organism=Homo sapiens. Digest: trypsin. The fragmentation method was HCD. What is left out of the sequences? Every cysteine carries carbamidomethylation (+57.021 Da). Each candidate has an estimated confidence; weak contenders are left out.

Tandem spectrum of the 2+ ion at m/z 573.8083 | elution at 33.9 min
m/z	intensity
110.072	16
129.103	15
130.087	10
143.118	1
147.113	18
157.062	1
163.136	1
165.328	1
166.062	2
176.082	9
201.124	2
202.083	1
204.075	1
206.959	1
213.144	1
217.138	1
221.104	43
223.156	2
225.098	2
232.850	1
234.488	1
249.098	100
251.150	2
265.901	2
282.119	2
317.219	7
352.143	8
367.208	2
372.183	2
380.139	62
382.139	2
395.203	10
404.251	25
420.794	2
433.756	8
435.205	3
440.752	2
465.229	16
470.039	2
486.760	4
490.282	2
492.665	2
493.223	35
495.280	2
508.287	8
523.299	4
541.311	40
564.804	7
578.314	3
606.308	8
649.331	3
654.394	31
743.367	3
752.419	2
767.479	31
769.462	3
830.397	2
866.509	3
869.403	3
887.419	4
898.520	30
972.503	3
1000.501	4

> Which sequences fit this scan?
{"[Gln->pyro-Glu]-QHMLIHSGIK": 0.99}

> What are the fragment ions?
H immonium at 110.07 | y1-H2O at 129.10 | y1-NH3 at 130.09 | y1 at 147.11 | a2 at 221.10 | int IH-CO at 223.16 | int HS at 225.10 | b2 at 249.10 | int IH at 251.15 | int HSG at 282.12 | y3 at 317.22 | a3 at 352.14 | b6 2+ at 372.18 | b3 at 380.14 | int IHSG at 395.20 | y4 at 404.25 | b8-H2O 2+ at 435.21 | a4 at 465.23 | b4 at 493.22 | y5-H2O at 523.30 | y5 at 541.31 | prec-H2O 2+ at 564.80 | a5 at 578.31 | b5 at 606.31 | y6 at 654.39 | b6 at 743.37 | y7 at 767.48 | b7 at 830.40 | b8-H2O at 869.40 | b8 at 887.42 | y8 at 898.52 | a9 at 972.50 | b9 at 1000.50

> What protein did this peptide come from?
Zinc finger and BTB domain-containing protein 44 (ZBTB44, Q8NCP5), residues 416 to 425.

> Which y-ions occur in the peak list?
y1, y3, y4, y5, y6, y7 and y8.

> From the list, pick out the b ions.
b2, b3, b4, b5, b6, b7, b8 and b9.